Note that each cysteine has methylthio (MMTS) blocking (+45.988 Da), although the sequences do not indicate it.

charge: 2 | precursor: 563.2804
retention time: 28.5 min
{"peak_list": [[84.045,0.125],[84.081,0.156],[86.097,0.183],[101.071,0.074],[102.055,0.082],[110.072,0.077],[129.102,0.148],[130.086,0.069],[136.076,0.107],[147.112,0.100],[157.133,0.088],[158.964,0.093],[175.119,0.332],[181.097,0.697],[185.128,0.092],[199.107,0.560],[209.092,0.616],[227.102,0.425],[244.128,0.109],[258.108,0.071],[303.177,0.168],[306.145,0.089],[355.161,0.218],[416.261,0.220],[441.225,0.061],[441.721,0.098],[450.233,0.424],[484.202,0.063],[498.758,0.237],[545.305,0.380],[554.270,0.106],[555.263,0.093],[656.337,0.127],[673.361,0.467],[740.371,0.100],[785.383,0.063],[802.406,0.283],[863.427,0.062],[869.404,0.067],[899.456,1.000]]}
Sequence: EPPEQELQR (prob. 0.99)
Modifications: none
Error: +0.0 ppm
Explained intensity: 76%
Cleavages seen: 8 of 8
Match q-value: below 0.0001
Protein match: Retinitis pigmentosa 9 protein (RP9, Q8TA86)
Neutral mass: 1124.546 Da
Peak assignments:
84.045 → immonium E-H2O
86.097 → immonium L/I
101.071 → immonium Q
102.055 → a1
175.119 → y1
199.107 → a2
209.092 → b2-H2O
227.102 → b2
258.108 → internal EQ
303.177 → y2
306.145 → b3-H2O
355.161 → internal PEQ
416.261 → y3
441.225 → y7-H2O 2+
441.721 → y7-NH3 2+
450.233 → y7 2+
484.202 → internal PEQE
498.758 → y8 2+
545.305 → y4
554.270 → p-H2O 2+
656.337 → y5-NH3
673.361 → y5
785.383 → y6-NH3
802.406 → y6
899.456 → y7

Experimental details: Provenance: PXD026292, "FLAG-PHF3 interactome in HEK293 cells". Sampled organism(s): Homo sapiens. Experimental condition: strain: HEK293T; material: cells (anti-FLAG immunoprecipitate); time: 48 h after transfection; extract: glycine eluate, trypsin digest. The proteins underwent trypsin digestion. Instrument: Q Exactive, HCD.